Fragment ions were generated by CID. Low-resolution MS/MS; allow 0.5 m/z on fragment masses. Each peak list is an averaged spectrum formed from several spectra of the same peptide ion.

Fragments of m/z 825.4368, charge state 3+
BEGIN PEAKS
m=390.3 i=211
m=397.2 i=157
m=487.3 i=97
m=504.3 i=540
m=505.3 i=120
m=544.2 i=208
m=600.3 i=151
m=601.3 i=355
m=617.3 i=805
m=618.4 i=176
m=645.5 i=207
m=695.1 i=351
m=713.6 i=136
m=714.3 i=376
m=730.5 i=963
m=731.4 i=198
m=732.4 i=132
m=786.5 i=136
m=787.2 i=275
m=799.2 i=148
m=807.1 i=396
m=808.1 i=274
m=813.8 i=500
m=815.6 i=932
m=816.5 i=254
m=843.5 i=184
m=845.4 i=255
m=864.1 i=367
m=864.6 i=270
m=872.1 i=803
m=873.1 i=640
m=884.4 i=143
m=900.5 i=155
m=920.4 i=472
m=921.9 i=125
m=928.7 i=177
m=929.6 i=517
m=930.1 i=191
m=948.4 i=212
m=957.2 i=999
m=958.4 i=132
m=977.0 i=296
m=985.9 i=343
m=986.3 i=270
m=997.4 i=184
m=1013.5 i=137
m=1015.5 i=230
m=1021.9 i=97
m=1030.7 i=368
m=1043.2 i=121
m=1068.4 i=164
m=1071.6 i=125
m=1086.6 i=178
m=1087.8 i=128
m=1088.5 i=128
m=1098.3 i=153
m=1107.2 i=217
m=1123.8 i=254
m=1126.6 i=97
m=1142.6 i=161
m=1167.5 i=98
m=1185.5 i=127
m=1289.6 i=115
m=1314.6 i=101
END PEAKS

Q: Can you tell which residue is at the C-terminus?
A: Lysine [K].

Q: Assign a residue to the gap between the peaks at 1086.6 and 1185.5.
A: The gap equals 98.9 and corresponds to valine (V), which has a residue mass of 99.1.

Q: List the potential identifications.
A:
1) EVADFGLIGLAVM(+15.99)GQNLILNGADK	0.99

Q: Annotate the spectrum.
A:
y4	390.3
y5 +N	504.3
y6 +L	617.3
y8 +LI	843.5
y11 +GQN	1142.6
y12 +M(+15.99)	1289.6
y12^2	645.5
y13^2 +V	695.1
y15^2 +LA	787.2
y16^2 +G	815.6
y17^2 +I	872.1
y18^2 +L	928.7
y19^2 +G	957.2
y20^2 +F	1030.7
y21^2 +D	1088.5
y22^2 +A	1123.8
b8	845.4
b10 +GL	1015.5
b11 +A	1086.6
b12 +V	1185.5
b18^2	929.6
b19^2 +L	985.9
b20^2 +N	1043.2
b21^2 +G	1071.6
b22^2 +A	1107.2
y6-NH3	600.3
b4-H2O	397.2
b6-H2O	601.3
b7-H2O	714.3
b9-H2O	884.4
b17-H2O^2	864.1
b22-H2O^2	1098.3
y7 or y14^2	730.5
y5 iso1	505.3
y6 iso1	618.4